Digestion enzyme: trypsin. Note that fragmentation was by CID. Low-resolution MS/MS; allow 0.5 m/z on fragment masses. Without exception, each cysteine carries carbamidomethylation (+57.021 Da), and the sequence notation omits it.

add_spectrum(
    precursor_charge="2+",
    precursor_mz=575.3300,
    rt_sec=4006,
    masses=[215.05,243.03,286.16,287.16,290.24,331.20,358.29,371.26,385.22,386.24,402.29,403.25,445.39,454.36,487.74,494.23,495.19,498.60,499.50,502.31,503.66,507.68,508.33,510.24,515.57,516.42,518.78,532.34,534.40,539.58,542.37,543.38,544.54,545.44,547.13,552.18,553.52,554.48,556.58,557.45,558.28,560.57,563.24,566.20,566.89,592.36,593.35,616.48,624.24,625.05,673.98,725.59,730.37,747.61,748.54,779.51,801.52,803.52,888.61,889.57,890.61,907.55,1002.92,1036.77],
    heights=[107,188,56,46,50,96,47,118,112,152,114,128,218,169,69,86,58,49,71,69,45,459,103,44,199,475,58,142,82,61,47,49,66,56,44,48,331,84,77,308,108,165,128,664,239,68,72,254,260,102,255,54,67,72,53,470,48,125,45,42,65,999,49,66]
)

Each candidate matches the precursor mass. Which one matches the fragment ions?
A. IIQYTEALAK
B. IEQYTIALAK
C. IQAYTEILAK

Choose B, IEQYTIALAK.

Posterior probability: 99%
Identified fragments:
907.55	y8
566.20	parent-18^2
516.42	b4-18
779.51	y7
616.48	y6
445.39	y8-18^2
243.03	b2
454.36	y8^2
371.26	b3
402.29	y4
385.22	y4-17
215.05	a2
331.20	y3
534.40	b4
730.37	b6-18
890.61	y8-17
801.52	b7-18